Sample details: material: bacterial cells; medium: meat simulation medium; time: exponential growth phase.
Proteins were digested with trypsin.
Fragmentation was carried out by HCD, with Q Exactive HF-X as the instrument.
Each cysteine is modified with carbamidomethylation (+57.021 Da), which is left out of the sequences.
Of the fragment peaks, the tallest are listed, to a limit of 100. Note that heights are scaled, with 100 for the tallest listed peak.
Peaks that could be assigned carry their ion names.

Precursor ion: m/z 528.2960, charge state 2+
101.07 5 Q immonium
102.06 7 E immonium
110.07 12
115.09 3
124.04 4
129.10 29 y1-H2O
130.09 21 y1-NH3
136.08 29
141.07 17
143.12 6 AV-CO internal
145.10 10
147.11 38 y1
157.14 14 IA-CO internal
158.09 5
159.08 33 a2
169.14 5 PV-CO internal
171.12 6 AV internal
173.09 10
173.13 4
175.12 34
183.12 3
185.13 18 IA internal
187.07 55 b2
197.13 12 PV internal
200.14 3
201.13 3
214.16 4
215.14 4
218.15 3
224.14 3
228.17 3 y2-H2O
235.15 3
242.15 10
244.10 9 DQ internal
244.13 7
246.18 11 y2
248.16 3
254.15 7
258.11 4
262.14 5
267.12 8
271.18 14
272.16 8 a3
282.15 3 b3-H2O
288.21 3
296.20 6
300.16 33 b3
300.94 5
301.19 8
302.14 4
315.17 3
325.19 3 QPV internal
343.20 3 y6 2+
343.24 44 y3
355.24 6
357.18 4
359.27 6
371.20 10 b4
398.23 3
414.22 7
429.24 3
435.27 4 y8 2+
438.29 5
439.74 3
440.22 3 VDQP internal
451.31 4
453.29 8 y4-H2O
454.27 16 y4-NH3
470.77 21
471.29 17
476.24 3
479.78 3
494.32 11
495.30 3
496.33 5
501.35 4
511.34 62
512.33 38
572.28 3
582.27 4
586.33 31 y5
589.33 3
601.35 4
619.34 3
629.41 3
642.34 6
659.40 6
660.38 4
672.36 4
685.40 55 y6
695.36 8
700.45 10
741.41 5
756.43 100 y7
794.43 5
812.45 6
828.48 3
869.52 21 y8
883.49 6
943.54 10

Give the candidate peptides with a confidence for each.
1. GEIAVDQPVK: very high

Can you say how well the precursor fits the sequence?
Referenced to the computed m/z of 528.2902, the error is +11.0 ppm.

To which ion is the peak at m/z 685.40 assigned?
The ion y6 accounts for m/z 685.40: the last 6 residues (VDQPVK), charge 1+.

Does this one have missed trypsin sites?
Missed sites: 0.

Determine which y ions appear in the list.
y1, y2, y3, y5, y6, y7 and y8.